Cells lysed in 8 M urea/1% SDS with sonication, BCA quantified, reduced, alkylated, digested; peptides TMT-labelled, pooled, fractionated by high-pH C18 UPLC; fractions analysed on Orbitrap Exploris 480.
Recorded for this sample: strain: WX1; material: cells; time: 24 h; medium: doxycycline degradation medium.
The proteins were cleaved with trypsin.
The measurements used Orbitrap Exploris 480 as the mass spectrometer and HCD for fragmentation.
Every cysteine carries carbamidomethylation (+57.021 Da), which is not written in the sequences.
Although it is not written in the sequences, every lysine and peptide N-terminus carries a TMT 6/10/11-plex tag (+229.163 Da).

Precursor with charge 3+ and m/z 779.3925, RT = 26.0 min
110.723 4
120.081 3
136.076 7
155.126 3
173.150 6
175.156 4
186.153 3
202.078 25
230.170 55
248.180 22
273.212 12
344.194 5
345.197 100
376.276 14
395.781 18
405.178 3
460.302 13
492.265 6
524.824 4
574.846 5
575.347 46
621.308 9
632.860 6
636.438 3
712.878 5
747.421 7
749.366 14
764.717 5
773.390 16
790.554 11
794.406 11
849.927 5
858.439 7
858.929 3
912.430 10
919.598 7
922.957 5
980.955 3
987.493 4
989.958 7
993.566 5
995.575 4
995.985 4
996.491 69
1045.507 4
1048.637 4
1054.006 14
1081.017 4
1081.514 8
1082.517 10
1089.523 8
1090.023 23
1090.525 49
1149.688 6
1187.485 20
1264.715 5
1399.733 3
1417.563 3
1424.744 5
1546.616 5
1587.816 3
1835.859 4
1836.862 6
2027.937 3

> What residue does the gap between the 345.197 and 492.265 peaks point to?
Measured gap 147.068 versus residue mass 147.068: a match to phenylalanine (F).

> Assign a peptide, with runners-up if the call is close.
N[+0.9840]FEQYCDTEEGKK [0.99]

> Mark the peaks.
- 345.197: b1
- 996.491: y12++
- 230.170: intact tag
- 575.347: y6++
- 1187.485: b7
- 395.781: y3++
- 773.390: prec-H2O+++
- 376.276: y1
- 749.366: b4
- 460.302: y4++
- 794.406: y9++
- 790.554: y3
- 912.430: b5
- 621.308: b3
- 858.439: y10++
- 136.076: imm. Y
- 919.598: y4
- 492.265: b2
- 632.860: y7++
- 1149.688: y6
- 922.957: y11++
- 849.927: y10-NH3++
- 1424.744: y8
- 712.878: y8++
- 1264.715: y7
- 1546.616: b10
- 1048.637: y5
- 524.824: y5++
- 987.493: y12-H2O++
- 980.955: b12++
- 1587.816: y9
- 405.178: int. FEQ
- 120.081: imm. F

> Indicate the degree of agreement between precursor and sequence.
The theoretical value, m/z 779.3943, yields a relative error of -2.3 ppm.